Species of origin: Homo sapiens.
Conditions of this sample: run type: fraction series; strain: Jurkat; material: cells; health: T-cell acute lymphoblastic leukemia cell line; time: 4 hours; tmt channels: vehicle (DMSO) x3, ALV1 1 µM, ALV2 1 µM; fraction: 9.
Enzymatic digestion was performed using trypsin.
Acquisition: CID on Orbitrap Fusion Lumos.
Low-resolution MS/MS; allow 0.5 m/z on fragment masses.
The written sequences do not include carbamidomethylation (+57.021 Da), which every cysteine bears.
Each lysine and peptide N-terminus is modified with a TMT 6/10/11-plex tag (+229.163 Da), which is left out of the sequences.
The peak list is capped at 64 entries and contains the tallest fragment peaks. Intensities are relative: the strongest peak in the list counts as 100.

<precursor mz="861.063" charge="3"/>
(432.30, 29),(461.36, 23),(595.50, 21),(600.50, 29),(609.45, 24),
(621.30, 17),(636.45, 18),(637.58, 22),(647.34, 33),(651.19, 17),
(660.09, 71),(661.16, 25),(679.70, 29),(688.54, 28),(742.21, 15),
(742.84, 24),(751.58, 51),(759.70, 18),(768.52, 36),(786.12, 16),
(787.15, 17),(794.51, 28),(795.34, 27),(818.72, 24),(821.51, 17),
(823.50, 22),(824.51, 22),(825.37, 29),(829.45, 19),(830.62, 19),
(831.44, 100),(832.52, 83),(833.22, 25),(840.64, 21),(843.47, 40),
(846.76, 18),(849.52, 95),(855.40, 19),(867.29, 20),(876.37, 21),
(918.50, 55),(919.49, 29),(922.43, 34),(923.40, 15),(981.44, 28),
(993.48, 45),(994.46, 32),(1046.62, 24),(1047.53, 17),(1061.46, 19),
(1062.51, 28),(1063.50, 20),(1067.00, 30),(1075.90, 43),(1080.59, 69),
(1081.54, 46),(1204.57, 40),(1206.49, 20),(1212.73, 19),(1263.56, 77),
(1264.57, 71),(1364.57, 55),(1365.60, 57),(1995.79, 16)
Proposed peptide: SDSQFQASHTGCQSPLCSAQR
ID confidence: near certain, 99%
Calculated monoisotopic mass: 2580.1648 Da | Bond coverage: 14 of 20 | Protein match: Mitochondrial nucleoid-associated protein 1 (MTNAP1, Q9BSJ5) | Stretches of unproven order: S1-D2, S3-Q4, P15-L16, S18-R21
What each peak is:
mz,ion
831.44,y7
1263.56,y11
660.09,b10^2+
1264.57,y11 isotope
1080.59,b8
1365.60,y12 isotope
918.50,y8
1364.57,y12
751.58,y13^2+
1081.54,b8 isotope
993.48,b7
1075.90,y19^2+
768.52,b12^2+
922.43,b6
647.34,b4
994.46,b7 isotope
432.30,b2
919.49,y8 isotope
688.54,b11^2+ or y18^3+
981.44,b16^2+
1062.51,b8-H2O
794.51,b5
609.45,b9^2+
1046.62,y9
461.36,y4
823.50,b13-H2O^2+
876.37,b14^2+
1206.49,y10
855.40,precursor-H2O^3+
830.62,y15^2+
1061.46,b17^2+
621.30,y5
1047.53,y9 isotope
821.51,y15-H2O^2+
923.40,b6 isotope